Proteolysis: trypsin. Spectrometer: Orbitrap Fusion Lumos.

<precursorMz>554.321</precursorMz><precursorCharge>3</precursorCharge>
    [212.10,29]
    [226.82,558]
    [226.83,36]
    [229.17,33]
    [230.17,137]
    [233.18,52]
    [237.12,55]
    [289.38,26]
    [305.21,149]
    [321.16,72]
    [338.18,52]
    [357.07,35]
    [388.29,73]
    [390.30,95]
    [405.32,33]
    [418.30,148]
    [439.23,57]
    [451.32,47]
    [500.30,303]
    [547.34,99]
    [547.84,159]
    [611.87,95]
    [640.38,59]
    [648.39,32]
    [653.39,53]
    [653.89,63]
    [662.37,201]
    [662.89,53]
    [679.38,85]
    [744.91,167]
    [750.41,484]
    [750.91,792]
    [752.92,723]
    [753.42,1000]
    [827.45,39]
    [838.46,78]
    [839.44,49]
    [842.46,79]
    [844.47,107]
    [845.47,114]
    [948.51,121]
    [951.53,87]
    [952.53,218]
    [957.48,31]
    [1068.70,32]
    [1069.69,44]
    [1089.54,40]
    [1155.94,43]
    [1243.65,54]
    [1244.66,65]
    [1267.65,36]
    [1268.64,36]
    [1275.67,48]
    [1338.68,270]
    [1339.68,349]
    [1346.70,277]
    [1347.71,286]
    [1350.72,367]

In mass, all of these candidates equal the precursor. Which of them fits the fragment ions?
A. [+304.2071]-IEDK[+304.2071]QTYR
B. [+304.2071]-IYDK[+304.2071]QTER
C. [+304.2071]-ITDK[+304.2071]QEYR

[+304.2071]-IEDK[+304.2071]QTYR, listed as A.

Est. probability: 99%
Labelled peaks:
338.18  y2
439.23  y3
500.30  y5++
418.30  b1
547.34  b2
662.37  b3
547.84  b4++
611.87  b5++
321.16  y2-NH3
653.39  b6-H2O++
390.30  a1
305.21  intact tag
653.89  b6-H2O++ iso1